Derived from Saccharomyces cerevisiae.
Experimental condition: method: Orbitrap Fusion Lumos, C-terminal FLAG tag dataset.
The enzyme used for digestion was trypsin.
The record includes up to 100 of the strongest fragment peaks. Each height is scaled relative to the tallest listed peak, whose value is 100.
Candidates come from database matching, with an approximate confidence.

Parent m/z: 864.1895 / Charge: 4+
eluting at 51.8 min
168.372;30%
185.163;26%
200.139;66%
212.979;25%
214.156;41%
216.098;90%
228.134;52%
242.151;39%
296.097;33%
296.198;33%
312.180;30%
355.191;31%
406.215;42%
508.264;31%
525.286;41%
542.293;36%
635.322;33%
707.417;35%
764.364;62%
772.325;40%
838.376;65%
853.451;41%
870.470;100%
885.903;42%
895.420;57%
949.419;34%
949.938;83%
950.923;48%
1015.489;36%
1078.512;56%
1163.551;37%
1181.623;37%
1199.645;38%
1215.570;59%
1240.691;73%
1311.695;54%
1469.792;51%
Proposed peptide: AKDNLTNLLSQLNIQLSQDEHSQVEQTC[Carbamidomethyl]VK [fairly confident]
Formula: C144H241N43O53S
Precursor error: +2.4 ppm
Share of listed intensity explained: 38%
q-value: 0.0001
Source protein: Signal recognition particle subunit SRP72 (SRP72, P38688)
Residues: 2-31
Neutral mass: 3452.729 Da
Marked peaks: 870.470 b(8), 949.938 y(16)-NH3(2+), 200.139 b(2), 764.364 y(6), 1215.570 y(10), 1078.512 y(9), 406.215 y(3), 885.903 y(15)-NH3(2+), 853.451 b(8)-NH3, 1181.623 b(11)-NH3, 542.293 b(5), 635.322 y(5)